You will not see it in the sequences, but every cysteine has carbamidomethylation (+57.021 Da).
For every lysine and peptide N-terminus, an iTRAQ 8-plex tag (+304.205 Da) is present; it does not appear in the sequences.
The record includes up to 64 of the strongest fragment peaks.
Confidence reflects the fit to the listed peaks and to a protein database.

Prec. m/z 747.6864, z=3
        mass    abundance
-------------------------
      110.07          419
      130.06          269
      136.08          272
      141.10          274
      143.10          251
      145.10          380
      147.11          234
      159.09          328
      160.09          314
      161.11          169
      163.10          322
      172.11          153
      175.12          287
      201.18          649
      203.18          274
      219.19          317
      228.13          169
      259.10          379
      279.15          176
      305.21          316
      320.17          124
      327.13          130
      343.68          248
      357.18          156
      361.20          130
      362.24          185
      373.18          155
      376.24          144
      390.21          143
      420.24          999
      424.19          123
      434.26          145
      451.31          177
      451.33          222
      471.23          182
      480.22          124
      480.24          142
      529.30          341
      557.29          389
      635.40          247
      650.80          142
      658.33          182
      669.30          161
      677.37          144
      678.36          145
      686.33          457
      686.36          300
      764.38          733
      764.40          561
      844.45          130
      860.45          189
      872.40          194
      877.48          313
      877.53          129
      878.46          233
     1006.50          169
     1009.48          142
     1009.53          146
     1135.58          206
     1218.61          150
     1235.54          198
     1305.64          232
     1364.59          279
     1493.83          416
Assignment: DHEWSM[+15.9949]EEISSSLTNR (99%)
Calculated mass: 2240.0322 Da; Precursor error: +2.3 ppm; Intensity explained: 44%; Cleavages seen: 12 of 15; Source protein: 1,4-alpha-glucan-branching enzyme 1, chloroplastic/amyloplastic (Ahy_A07g034846, A0A445CD40); Organism: Arachis hypogaea; Precursor neutral mass: 2240.037 Da; Order taken from the database: S11-L13, T14-N15
Peak assignments: 110.07 (Imm-H), 159.09 (Imm-W), 175.12 (y(1)), 279.15 (b(2)^2+), 305.21 (tag ion), 343.68 (b(3)^2+), 373.18 (y(3)-NH3), 390.21 (y(3)), 420.24 (b(1)), 471.23 (b(5)-H2O^2+), 480.24 (b(5)^2+), 529.30 (a(2)), 557.29 (b(2)), 658.33 (a(3)), 677.37 (y(6)), 686.33 (b(3)), 764.38 (y(7)), 860.45 (y(8)-NH3), 872.40 (b(4)), 877.48 (y(8)), 1006.50 (y(9)), 1135.58 (y(10)), 1235.54 (b(7)), 1364.59 (b(8))

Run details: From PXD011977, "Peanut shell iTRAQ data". In terms of species, the sample is from Arachis hypogaea. Sample conditions: run type: fraction series; material: shell; extract: high-pH reversed-phase peptide fraction; itraq channels: mixed treatment conditions. The peptides come from proteins digested with trypsin. The instrument was TripleTOF 5600.